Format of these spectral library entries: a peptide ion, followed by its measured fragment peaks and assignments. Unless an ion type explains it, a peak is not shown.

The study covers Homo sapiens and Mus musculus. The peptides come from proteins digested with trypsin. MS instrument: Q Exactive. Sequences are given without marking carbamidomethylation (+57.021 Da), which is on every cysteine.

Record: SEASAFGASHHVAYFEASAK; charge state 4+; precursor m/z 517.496
-----
1474.707 / 100 y14+;
189.087 / 55 a2+;
217.082 / 43 b2+;
376.218 / 19 y4+;
652.333 / 18 y6+;
815.402 / 17 y7+;
886.435 / 15 y8+;
1621.786 / 14 y15+;
129.103 / 14 y1-H2O+;
136.076 / 14 immonium Y;
147.113 / 13 y1+;
288.120 / 8 b3+;
218.150 / 8 y2+;
130.086 / 6 y1-NH3+;
270.108 / 6 b3-H2O+;
305.181 / 4 y3+;
357.141 / 4 b4-H2O+;
358.210 / 4 y4-H2O+
-----
How sure: high, 99%

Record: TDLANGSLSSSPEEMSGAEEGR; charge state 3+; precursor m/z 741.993
-----
705.315 / 100 y7+;
618.286 / 65 y6+;
1191.495 / 63 y11+;
356.146 / 38 PEE internal;
836.356 / 28 y8+;
227.103 / 24 PE internal;
965.400 / 21 y9+;
490.228 / 18 y4+;
561.261 / 16 y5+;
330.165 / 14 b3+;
232.141 / 12 y2+;
361.182 / 11 y3+;
175.119 / 9 y1+;
217.082 / 9 b2+;
587.243 / 7 y11-H2O++;
1112.537 / 7 b12-H2O+;
754.369 / 6 b8-H2O+;
199.108 / 6 PE-CO internal;
755.361 / 6 b8-NH3+;
641.289 / 5 b7-H2O+;
201.124 / 5 SL internal;
259.092 / 5 EE internal;
216.099 / 4 SGA internal;
401.200 / 3 b4+;
185.129 / 3 LA internal
-----
How sure: high, 99%

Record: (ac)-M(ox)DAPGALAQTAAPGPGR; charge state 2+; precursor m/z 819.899
-----
1263.681 / 100 y14+;
483.268 / 75 y5+;
305.080 / 49 b2+;
925.485 / 29 y10+;
376.117 / 26 b3+;
190.053 / 24 b1+;
554.306 / 23 y6+;
1038.566 / 21 y11+;
854.448 / 17 y9+;
726.388 / 14 y8+;
339.203 / 12 PGAL internal;
625.343 / 12 y7+;
410.240 / 11 PGALA internal;
601.229 / 11 b6+;
226.119 / 11 APG internal;
538.300 / 8 PGALAQ internal;
1166.627 / 8 y13+;
714.310 / 6 b7+;
530.193 / 6 b5+;
175.119 / 6 y1+;
1109.607 / 4 y12+;
329.193 / 3 y3+;
466.241 / 3 y5-NH3+;
348.122 / 3 a3+;
386.214 / 3 y4+;
785.352 / 3 b8+;
155.081 / 2 PG internal
-----
How sure: high, 99%

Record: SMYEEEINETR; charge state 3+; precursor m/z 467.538
-----
519.252 / 100 y4+;
276.167 / 50 y2+;
136.076 / 41 immonium Y;
502.225 / 25 y4-NH3+;
405.210 / 23 y3+;
293.113 / 23 YE internal;
191.085 / 21 a2+;
632.335 / 20 y5+;
265.118 / 19 YE-CO internal;
175.119 / 18 y1+;
219.080 / 13 b2+;
422.157 / 9 YEE internal;
259.093 / 9 EE internal;
241.082 / 8 EE-H2O internal;
387.200 / 5 y3-H2O+;
615.306 / 4 y5-NH3+;
158.092 / 4 y1-NH3+;
890.423 / 4 y7+;
259.140 / 3 y2-NH3+;
382.146 / 3 b3+
-----
How sure: high, 99%

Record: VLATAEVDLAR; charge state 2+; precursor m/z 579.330
-----
945.502 / 100 y9+;
185.165 / 41 a2+;
213.160 / 33 b2+;
874.466 / 30 y8+;
773.406 / 28 y7+;
702.376 / 21 y6+;
359.240 / 16 y3+;
573.333 / 15 y5+;
927.474 / 12 y9-H2O+;
474.268 / 11 y4+;
175.119 / 7 y1+;
173.092 / 6 AT internal;
284.198 / 6 b3+;
145.097 / 2 AT-CO internal;
246.154 / 2 y2+;
155.082 / 2 AT-H2O internal;
201.086 / 1 AE internal;
158.092 / 1 y1-NH3+
-----
How sure: high, 99%